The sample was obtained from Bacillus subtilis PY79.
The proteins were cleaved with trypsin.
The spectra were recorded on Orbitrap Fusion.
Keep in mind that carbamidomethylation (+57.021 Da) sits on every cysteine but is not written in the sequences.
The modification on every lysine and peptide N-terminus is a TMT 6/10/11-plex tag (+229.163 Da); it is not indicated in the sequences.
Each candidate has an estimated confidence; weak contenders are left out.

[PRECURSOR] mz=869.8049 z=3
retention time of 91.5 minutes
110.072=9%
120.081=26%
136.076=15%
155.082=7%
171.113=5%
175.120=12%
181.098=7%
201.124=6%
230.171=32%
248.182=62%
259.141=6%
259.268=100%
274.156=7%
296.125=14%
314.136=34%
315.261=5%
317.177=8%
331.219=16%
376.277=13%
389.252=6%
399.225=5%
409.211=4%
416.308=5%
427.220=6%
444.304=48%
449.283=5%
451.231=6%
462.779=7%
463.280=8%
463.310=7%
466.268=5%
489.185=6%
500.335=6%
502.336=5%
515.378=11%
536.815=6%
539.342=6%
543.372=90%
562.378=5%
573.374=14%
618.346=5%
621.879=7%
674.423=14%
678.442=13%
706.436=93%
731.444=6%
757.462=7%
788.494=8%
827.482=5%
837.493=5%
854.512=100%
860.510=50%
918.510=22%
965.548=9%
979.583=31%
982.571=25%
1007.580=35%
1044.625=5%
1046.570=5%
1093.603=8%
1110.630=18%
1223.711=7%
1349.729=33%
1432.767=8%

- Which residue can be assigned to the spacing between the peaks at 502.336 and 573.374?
  That is a gap of 71.038, so it matches alanine (A) (residue mass 71.037).

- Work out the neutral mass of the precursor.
  The m/z less the proton mass (1.00728), all multiplied by 3, is 2606.393 Da.

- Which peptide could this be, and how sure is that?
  {"TLVYPGFPTDLQQPM(+15.99)TALLTR": 0.99}

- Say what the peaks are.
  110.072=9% none
120.081=26% F immonium
136.076=15% Y immonium
155.082=7% internal PG
171.113=5% none
175.120=12% y1
181.098=7% none
201.124=6% none
230.171=32% whole tag
248.182=62% none
259.141=6% y2-NH3
259.268=100% none
274.156=7% none
296.125=14% internal PTD-H2O
314.136=34% internal PTD
315.261=5% none
317.177=8% none
331.219=16% b1
376.277=13% none
389.252=6% y3
399.225=5% none
409.211=4% none
416.308=5% a2
427.220=6% internal PTDL
444.304=48% b2
449.283=5% none
451.231=6% none
462.779=7% none
463.280=8% none
463.310=7% none
466.268=5% none
489.185=6% none
500.335=6% none
502.336=5% y4
515.378=11% a3
536.815=6% none
539.342=6% none
543.372=90% b3
562.378=5% none
573.374=14% y5
618.346=5% none
621.879=7% none
674.423=14% y6
678.442=13% a4
706.436=93% b4
731.444=6% none
757.462=7% y7-CH4SO
788.494=8% none
827.482=5% none
837.493=5% none
854.512=100% y8-CH4SO
860.510=50% b6
918.510=22% y8
965.548=9% none
979.583=31% a7
982.571=25% y9-CH4SO
1007.580=35% b7
1044.625=5% none
1046.570=5% y9
1093.603=8% none
1110.630=18% y10-CH4SO
1223.711=7% y11-CH4SO
1349.729=33% none
1432.767=8% none

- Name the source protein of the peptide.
  UDP-N-acetylglucosamine 1-carboxyvinyltransferase 2 (murAB, P19670), residues 296 to 316.

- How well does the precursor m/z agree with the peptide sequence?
  Error in ppm: -2.0 (calculated m/z 869.8066).

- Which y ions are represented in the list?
  y1, y3, y4, y5, y6, y8 and y9.